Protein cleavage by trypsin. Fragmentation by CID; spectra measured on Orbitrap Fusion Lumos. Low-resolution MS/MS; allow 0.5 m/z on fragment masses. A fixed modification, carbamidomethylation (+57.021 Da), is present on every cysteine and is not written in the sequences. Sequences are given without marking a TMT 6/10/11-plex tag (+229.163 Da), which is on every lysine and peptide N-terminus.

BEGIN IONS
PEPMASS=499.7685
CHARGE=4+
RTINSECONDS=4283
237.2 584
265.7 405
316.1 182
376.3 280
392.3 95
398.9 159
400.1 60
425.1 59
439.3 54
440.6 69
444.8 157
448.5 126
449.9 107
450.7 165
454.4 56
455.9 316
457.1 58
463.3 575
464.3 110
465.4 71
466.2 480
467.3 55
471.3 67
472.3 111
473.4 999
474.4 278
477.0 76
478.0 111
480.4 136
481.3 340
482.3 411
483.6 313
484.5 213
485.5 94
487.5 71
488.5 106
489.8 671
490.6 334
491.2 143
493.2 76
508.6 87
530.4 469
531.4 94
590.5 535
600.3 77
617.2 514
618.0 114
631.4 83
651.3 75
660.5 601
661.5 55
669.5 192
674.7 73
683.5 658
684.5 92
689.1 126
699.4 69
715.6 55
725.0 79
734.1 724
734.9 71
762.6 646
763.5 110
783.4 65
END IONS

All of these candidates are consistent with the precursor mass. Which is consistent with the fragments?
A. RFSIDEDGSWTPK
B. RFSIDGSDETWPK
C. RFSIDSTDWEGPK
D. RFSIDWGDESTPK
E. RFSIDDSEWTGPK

E
Matched b and y ions stand at 6 for A, 8 for B, 12 for C, 8 for D and 14 for E.

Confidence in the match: confident, 99%
Peaks accounted for:
376.3: y1
473.4: y2
237.2: y2²⁺
530.4: y3
631.4: y4
689.1: y10²⁺
482.3: b6²⁺
590.5: b8²⁺
683.5: b9²⁺
734.1: b10²⁺
762.6: b11²⁺
474.4: y2 13C
531.4: y3 13C